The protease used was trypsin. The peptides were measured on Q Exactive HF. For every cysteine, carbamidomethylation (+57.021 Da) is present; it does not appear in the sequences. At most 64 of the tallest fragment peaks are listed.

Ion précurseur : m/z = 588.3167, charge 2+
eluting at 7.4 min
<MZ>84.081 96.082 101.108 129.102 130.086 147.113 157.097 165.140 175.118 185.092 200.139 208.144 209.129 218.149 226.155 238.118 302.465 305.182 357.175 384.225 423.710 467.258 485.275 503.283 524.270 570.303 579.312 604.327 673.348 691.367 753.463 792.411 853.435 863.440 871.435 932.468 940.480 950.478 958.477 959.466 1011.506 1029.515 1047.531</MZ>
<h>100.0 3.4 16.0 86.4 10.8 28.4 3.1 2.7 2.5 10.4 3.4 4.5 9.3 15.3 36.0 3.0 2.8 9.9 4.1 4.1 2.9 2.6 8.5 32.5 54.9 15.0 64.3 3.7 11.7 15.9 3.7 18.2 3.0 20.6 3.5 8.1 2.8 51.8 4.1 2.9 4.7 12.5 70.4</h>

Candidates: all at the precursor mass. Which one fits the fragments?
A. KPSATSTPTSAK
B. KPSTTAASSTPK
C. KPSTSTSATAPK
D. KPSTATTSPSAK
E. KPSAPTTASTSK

A = KPSATSTPTSAK.

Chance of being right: 0.99
Assigned peaks:
84.081 K-NH3 immonium
101.108 a1
129.102 y1-H2O
130.086 y1-NH3
147.113 y1
157.097 internal PS-CO
185.092 internal PS
200.139 y2-H2O
208.144 b2-H2O
209.129 b2-NH3
218.149 y2
226.155 b2
305.182 y3
357.175 internal PSAT
384.225 b4
423.710 y9-NH3++
467.258 b5-H2O
485.275 b5
503.283 y5
524.270 y11++
579.312 precursor-H2O++
604.327 y6
673.348 b7
691.367 y7
792.411 y8
853.435 b9-H2O
863.440 y9
932.468 y10-H2O
940.480 b10-H2O
950.478 y10
958.477 b10
1011.506 b11-H2O
1029.515 b11
1047.531 y11